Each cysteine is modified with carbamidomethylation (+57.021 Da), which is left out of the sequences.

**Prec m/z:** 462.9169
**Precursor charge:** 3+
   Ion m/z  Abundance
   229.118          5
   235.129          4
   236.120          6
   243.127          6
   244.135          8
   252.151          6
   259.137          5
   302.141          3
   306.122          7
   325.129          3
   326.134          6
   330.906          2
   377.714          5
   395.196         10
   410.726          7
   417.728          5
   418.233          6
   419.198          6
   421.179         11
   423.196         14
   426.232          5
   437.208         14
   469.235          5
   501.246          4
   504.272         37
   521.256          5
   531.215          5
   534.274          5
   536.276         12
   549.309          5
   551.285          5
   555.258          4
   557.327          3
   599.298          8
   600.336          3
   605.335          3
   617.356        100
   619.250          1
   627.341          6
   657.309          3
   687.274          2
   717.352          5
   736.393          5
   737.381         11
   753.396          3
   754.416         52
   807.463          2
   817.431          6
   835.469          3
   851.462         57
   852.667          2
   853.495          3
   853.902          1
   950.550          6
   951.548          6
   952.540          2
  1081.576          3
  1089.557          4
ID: LHGEVPHIEVTR, probability 90%
Chemical formula: C61H99N19O18 | Theoretical neutral mass: 1385.7415 Da | Bond coverage: 5 of 11 | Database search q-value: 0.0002 | Organism: Mus musculus | Precursor neutral mass: 1385.729 Da | Order not fixed by the main ion series: L1-E4, E9-R12
Fragment assignments: 617.356 is y5, 851.462 is y7, 754.416 is y6, 504.272 is y4, 423.196 is int(HGEV), 437.208 is b4, 536.276 is b5, 737.381 is y6-NH3, 951.548 is y8 isotope, 419.198 is b4-H2O, 950.550 is y8, 377.714 is y6 2+, 229.118 is int(EV), 259.137 is y2-NH3, 417.728 is y7-NH3 2+, 426.232 is y7 2+, 736.393 is y6-H2O, 600.336 is y5-NH3

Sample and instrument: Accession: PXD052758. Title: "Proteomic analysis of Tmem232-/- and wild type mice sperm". In terms of species, the sample is from Mus musculus. Recorded for this sample: material: sperm from caudal epididymis; time: 8 weeks old; multiplexed genotypes: Tmem232 knockout and wild type. Cleavage enzyme: trypsin. The measurements were made on timsTOF Pro. Fragment peaks have been charge-reduced to 1+ wherever their charge could be determined.